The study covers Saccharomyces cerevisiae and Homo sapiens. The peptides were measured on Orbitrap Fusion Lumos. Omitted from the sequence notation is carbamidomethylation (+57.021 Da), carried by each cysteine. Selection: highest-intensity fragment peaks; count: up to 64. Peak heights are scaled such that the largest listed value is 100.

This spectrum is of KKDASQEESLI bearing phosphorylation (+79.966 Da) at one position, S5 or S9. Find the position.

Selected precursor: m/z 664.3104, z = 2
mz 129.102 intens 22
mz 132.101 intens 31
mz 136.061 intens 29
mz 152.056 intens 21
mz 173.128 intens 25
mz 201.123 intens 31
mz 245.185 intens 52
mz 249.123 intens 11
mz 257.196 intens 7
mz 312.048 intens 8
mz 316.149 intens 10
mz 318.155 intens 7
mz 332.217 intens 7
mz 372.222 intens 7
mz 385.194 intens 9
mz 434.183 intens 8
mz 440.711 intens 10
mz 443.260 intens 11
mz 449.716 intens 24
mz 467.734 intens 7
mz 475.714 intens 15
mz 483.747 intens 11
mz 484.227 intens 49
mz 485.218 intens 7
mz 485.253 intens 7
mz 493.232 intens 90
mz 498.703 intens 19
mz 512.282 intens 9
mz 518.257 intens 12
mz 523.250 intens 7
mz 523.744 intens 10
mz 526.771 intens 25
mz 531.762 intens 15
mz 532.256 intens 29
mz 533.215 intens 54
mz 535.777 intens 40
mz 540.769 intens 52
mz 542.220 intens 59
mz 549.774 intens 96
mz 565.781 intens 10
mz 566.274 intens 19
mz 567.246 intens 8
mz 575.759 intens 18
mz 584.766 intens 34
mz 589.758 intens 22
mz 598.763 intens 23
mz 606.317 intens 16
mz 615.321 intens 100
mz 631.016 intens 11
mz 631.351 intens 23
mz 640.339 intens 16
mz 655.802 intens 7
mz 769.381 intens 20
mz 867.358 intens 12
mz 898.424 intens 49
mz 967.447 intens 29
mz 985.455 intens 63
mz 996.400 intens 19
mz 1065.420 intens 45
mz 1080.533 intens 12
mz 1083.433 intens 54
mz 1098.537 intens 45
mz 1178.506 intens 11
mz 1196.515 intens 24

Modified at S5: KKDAS[+79.9663]QEESLI. The ions b7^2 at 434.183, b8^2 at 498.703 and b8 at 996.400 fit S5 and not S9.

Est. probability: 99%
Marked peaks: 132.101 (y1), 173.128 (int SL-CO), 201.123 (int SL), 245.185 (y2), 257.196 (b2), 332.217 (y3), 372.222 (b3), 385.194 (b7-H3PO4^2), 434.183 (b7^2), 443.260 (b4), 449.716 (b8-H3PO4^2), 493.232 (b9-H3PO4^2), 498.703 (b8^2), 512.282 (b5-H3PO4), 533.215 (b9-H2O^2), 542.220 (b9^2), 549.774 (b10-H3PO4^2), 589.758 (b10-H2O^2), 598.763 (b10^2), 615.321 (p-H3PO4^2), 640.339 (b6-H3PO4), 769.381 (b7-H3PO4), 867.358 (b7), 898.424 (b8-H3PO4), 985.455 (b9-H3PO4), 996.400 (b8), 1065.420 (b9-H2O), 1083.433 (b9), 1098.537 (b10-H3PO4), 1178.506 (b10-H2O), 1196.515 (b10)